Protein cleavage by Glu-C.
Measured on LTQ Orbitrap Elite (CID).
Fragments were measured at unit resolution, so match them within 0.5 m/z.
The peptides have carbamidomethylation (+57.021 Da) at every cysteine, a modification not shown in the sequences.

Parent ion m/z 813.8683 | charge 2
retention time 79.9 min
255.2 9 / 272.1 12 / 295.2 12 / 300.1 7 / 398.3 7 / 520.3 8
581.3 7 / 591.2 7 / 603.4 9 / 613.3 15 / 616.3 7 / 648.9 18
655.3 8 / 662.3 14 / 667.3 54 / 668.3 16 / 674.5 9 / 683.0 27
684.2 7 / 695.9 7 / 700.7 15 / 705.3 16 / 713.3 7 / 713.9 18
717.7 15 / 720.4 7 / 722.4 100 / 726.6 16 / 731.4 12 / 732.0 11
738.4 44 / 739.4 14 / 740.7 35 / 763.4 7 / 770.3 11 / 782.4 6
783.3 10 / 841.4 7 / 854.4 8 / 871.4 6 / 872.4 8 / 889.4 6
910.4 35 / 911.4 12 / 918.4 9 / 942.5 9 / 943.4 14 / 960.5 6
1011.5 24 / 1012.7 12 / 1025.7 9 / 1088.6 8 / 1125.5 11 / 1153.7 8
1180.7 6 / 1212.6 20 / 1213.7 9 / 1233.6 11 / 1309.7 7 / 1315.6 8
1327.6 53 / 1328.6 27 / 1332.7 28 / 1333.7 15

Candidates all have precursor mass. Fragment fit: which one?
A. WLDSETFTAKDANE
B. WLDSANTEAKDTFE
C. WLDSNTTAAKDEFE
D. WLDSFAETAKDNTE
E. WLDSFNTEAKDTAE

C

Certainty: 99%
Peaks accounted for: 667.3 = y5 | 1327.6 = y12 | 738.4 = y6 | 740.7 = b13++ | 910.4 = y8 | 1332.7 = b12 | 1328.6 = y12 isotope | 1011.5 = y9 | 1212.6 = y11 | 668.3 = y5 isotope | 1333.7 = b12 isotope | 739.4 = y6 isotope | 943.4 = b9-NH3 | 1012.7 = y9 isotope | 295.2 = y2 | 272.1 = a2 | 911.4 = y8 isotope | 1125.5 = y10 | 942.5 = b9-H2O | 1213.7 = y11 isotope | 1315.6 = b12-NH3 | 872.4 = b8-NH3 | 655.3 = y12-H2O++ | 1088.6 = b10 | 300.1 = b2 | 616.3 = b5 | 1309.7 = y12-H2O | 720.4 = y6-H2O | 398.3 = b3-NH3 | 889.4 = b8 | 960.5 = b9 | 871.4 = b8-H2O